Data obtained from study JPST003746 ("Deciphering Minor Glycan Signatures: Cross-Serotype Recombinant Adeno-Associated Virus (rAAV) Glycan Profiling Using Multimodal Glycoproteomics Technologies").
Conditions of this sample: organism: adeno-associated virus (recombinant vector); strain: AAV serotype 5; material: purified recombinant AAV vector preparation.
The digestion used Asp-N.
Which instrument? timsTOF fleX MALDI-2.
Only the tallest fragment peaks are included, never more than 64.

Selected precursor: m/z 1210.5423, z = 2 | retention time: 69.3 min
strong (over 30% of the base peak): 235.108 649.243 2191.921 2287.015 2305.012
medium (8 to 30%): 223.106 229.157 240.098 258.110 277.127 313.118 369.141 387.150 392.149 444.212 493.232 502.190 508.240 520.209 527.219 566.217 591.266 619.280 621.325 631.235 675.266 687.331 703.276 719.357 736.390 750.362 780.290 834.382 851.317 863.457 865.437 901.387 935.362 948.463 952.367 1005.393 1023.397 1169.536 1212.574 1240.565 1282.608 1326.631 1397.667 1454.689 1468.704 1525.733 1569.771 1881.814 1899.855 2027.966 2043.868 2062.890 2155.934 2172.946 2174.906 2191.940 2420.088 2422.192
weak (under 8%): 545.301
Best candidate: DFEQEMATAASSSSLEKSYELP [high, 99%]
Modified residues: none | Theoretical neutral mass: 2419.0737 Da | Matched intensity: 56% | Backbone bonds with an ion: 14 of 21 | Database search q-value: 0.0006 | Measured neutral mass: 2419.070 Da
Identified fragments: 229.157: y2 | 736.390: y6 | 865.437: y7 | 1326.631: y12 | 1397.667: y13 | 1468.704: y14 | 1569.771: y15 | 392.149: b3 | 520.209: b4 | 649.243: b5 | 780.290: b6 | 851.317: b7 | 952.367: b8 | 1023.397: b9 | 1899.855: b18 | 2062.890: b19 | 2191.940: b20 | 2305.012: b21 | 719.357: y6-17 | 502.190: b4-18 | 631.235: b5-18 | 935.362: b8-17 | 1005.393: b9-18 | 1881.814: b18-18 | 2174.906: b20-17 | 2287.015: b21-18 | 235.108: a2 | 2420.088: precursor | 240.098: int. EQ-18 | 258.110: int. EQ | 369.141: int. EQE-18 | 387.150: int. EQE | 493.232: int. SYEL | 508.240: int. EKSY